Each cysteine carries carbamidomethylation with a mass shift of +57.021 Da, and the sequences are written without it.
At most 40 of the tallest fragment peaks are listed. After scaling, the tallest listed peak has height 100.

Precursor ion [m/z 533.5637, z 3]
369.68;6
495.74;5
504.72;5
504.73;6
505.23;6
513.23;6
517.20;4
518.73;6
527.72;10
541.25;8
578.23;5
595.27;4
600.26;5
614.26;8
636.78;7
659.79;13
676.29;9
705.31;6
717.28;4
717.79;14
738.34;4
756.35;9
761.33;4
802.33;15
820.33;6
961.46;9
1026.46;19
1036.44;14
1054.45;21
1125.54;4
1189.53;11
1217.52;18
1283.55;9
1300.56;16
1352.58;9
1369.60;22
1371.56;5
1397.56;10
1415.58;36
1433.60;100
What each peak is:
517.20 → int(HYTD)
518.73 → b8-H2O 2+
541.25 → b4-H2O
600.26 → b9-H2O 2+
614.26 → int(PHYTD)
659.79 → b10 2+
756.35 → b6-CH4SO
761.33 → y6-H2O
802.33 → b6-H2O
820.33 → b6
1026.46 → a8
1036.44 → b8-H2O
1054.45 → b8
1217.52 → b9
1300.56 → b10-H2O
1369.60 → b11-CH4SO
1415.58 → b11-H2O
1433.60 → b11
Sequence: EIRCM[Oxidation]NPHYTDF (probable, 90%)
Formula: C68H99N19O22S2
Mass error: +2.5 ppm
Matched intensity: 68%
Bond coverage: 5 of 11
Peptide ends: one end was not made by the enzyme

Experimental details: The biological source of the sample is Arabidopsis thaliana. Recombinant proteins run on SDS-PAGE, Coomassie-stained bands excised and digested with trypsin or chymotrypsin; nano-LC C18 reversed-phase separation with data-dependent MS/MS on a timsTOF Pro (PASEF) or Orbitrap Fusion (HCD, ion trap MS2). The digesting enzyme was chymotrypsin.